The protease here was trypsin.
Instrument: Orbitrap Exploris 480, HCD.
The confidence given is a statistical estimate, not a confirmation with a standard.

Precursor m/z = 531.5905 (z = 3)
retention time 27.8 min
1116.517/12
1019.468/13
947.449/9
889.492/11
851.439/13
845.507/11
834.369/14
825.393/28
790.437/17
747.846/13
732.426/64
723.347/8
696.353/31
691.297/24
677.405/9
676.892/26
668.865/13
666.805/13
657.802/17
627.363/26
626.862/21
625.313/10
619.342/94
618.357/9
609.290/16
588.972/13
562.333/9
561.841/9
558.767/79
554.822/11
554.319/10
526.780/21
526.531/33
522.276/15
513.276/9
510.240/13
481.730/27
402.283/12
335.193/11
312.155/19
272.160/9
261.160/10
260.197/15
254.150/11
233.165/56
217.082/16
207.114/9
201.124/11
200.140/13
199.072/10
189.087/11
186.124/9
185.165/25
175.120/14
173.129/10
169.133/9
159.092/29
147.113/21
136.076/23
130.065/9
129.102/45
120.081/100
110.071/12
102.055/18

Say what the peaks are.
175.120 -> y(1) +R | 625.313 -> y(5) | 696.353 -> y(6) +A | 825.393 -> y(7) +E | 481.730 -> y(8)^2 +H | 1019.468 -> y(9) +G | 510.240 -> y(9)^2 | 1116.517 -> y(10) +P | 558.767 -> y(10)^2 | 609.290 -> y(11)^2 +T | 666.805 -> y(12)^2 +D | 723.347 -> y(13)^2 +L | 261.160 -> b(2) +FL | 657.802 -> y(12)-18^2 | 233.165 -> a(2) | 102.055 -> imm(E) | 110.071 -> imm(H) | 120.081 -> imm(F)

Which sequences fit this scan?
FLDTPGHEAFTAMR (99%)

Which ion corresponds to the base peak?
m/z 120.081 corresponds to imm(F), i.e. the immonium ion of phenylalanine.

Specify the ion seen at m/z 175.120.
The peak at m/z 175.120 is y(1): the last residue (R), charge 1+.

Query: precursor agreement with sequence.
By calculation the m/z is 531.5890, which means an error of +2.7 ppm.

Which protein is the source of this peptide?
Translation initiation factor IF-2 (infB, F0RCH9, Cellulophaga lytica), residues 499 to 512.